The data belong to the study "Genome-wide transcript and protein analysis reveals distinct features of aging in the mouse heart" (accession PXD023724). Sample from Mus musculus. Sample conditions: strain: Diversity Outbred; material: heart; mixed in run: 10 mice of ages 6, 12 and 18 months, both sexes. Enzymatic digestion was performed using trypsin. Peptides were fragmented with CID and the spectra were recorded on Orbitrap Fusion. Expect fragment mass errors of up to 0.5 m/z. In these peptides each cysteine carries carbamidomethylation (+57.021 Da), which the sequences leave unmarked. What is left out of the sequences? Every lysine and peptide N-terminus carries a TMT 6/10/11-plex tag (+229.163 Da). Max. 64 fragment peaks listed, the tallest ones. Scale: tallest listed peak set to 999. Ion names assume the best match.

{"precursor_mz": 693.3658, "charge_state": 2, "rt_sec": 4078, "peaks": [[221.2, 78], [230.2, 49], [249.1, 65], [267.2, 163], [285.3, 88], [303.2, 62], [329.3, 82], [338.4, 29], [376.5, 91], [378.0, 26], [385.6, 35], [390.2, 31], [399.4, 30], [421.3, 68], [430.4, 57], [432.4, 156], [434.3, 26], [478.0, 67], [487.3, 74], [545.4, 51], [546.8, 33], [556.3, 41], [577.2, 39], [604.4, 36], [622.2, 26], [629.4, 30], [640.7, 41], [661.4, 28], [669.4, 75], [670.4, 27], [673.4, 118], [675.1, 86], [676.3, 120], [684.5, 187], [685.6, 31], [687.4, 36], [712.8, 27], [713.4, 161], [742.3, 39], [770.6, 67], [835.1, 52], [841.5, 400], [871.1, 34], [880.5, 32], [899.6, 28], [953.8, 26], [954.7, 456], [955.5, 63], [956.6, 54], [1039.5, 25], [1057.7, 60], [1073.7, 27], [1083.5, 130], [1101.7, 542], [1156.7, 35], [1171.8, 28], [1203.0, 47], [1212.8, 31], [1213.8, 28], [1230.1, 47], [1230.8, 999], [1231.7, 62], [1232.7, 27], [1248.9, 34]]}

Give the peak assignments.
285.3 (y2 +EH), 432.4 (y3 +F), 545.4 (y4 +L), 673.4 (y6 +GA), 899.6 (y8 +PE), 1057.7 (y10 +TG), 329.3 (b1 +V), 430.4 (b2 +T), 487.3 (b3 +G), 713.4 (b5 +PE), 770.6 (b6 +G), 841.5 (b7 +A), 954.7 (b8 +L), 1101.7 (b9 +F), 1230.8 (b10 +E), 267.2 (y2-H2O), 1039.5 (y10-H2O), 1083.5 (b9-H2O), 1212.8 (b10-H2O), 556.3 (a4), 1073.7 (a9), 684.5 (p-H2O++), 955.5 (b8 M+1), 1213.8 (b10-H2O M+1), 1231.7 (b10 M+1)

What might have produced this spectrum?
  VTGPEGALFEH [0.99]

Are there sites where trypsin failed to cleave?
No missed sites.

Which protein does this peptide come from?
Gamma-sarcoglycan (Sgcg, P82348), residues 167 to 177.